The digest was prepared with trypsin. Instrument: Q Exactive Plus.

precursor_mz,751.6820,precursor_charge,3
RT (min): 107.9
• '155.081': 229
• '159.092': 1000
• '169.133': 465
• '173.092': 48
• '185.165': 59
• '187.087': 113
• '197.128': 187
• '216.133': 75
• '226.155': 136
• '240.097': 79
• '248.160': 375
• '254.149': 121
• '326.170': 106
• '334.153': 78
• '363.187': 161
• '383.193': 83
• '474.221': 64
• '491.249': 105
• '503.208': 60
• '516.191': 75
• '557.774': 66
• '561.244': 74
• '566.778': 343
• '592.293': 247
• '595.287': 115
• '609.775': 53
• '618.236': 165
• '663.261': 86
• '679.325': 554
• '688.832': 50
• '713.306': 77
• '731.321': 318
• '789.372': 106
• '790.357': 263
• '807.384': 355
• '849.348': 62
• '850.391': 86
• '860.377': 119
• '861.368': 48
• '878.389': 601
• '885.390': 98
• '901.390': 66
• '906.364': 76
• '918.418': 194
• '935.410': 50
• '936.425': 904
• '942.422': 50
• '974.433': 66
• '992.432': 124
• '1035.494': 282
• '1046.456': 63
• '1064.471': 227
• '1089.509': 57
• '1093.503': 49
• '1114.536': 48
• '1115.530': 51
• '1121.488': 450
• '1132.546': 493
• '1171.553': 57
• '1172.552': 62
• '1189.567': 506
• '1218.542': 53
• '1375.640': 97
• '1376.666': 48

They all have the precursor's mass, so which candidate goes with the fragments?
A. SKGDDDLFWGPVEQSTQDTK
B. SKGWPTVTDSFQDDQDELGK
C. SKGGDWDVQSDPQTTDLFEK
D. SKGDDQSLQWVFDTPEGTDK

A, sequence SKGDDDLFWGPVEQSTQDTK.

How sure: confident, 99%
Matched peaks:
155.081 int GP
159.092 imm W
169.133 int PV-CO
173.092 y3-H2O^2
197.128 int PV
216.133 b2
248.160 y2
254.149 int GPV
326.170 int PVE
334.153 int FW
363.187 y3
383.193 int GPVE
474.221 y4-NH3
491.249 y4
503.208 b5
557.774 y10-H2O^2
561.244 b10^2
566.778 y10^2
592.293 y5
595.287 y11^2
609.775 b11^2
618.236 b6
679.325 y6
713.306 b7-H2O
731.321 b7
789.372 y7-H2O
790.357 y7-NH3
807.384 y7
850.391 a8
860.377 b8-H2O
861.368 b8-NH3
878.389 b8
918.418 y8-H2O
936.425 y8
1035.494 y9
1046.456 b9-H2O
1064.471 b9
1114.536 y10-H2O
1115.530 y10-NH3
1121.488 b10
1132.546 y10
1171.553 y11-H2O
1172.552 y11-NH3
1189.567 y11
1218.542 b11
1375.640 y12